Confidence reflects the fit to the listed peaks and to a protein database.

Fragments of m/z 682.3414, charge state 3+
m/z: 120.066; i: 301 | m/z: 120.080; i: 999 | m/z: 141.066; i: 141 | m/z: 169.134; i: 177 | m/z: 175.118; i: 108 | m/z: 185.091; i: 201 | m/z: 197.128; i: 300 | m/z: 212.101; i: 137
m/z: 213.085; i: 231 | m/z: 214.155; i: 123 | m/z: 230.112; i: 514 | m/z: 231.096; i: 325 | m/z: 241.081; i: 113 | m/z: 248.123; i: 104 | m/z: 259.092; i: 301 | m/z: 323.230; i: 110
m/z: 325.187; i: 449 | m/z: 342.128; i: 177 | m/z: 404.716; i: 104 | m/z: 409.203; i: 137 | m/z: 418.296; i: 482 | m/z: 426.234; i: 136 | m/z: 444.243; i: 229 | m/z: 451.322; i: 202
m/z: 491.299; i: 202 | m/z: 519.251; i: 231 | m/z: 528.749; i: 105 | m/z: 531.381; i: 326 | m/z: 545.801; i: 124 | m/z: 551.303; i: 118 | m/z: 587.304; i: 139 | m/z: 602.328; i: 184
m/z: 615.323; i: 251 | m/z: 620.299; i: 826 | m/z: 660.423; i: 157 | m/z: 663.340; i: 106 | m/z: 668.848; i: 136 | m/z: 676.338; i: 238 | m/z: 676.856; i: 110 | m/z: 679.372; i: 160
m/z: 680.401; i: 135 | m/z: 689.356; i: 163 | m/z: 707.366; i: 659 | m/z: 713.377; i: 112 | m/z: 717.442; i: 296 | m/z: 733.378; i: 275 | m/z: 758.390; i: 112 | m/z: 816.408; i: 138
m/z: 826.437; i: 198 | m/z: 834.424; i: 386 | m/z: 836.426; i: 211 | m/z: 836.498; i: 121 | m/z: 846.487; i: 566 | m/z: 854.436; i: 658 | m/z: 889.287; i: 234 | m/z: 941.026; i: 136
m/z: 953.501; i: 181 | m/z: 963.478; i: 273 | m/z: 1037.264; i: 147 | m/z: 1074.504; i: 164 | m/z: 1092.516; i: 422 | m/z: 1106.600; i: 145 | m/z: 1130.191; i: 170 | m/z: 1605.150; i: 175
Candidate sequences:
1. [TMTpro]-WESFVEETLTETNR (99%)
PTMs: a TMTpro tag on the N-terminus; Formula: C84[13C]7H138N20[15N]2O31; Precursor error: -2.5 ppm; Explained intensity: 50%; Species: Homo sapiens; Observed mass: 2044.002 Da; Residues the ladder does not order: E2-S3, E11-N13
Annotation: 175.118 is y1, 519.251 is y4, 620.299 is y5, 733.378 is y6, 834.424 is y7, 963.478 is y8, 1092.516 is y9, 491.299 is b1, 707.366 is b3, 854.436 is b4, 953.501 is b5, 816.408 is y7-H2O, 409.203 is y7-NH3 2+, 1074.504 is y9-H2O, 602.328 is b2-H2O, 689.356 is b3-H2O, 836.426 is b4-H2O, 679.372 is a3, 826.437 is a4, 676.338 is precursor-H2O 3+, 213.085 is int. ET-H2O, 231.096 is int. ET, 241.081 is int. EE-H2O, 259.092 is int. EE, 120.080 is imm(F)

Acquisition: The material is from Homo sapiens. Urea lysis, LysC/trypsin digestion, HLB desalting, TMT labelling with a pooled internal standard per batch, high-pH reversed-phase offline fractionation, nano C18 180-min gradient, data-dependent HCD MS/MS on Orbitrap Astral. Sample details: run type: fraction series; material: spinal cord tissue; extract: high-pH reversed-phase peptide fraction; fraction: 62. The protein sample was treated with trypsin for digestion. Instrument used: Orbitrap Astral. Fragmentation used: HCD.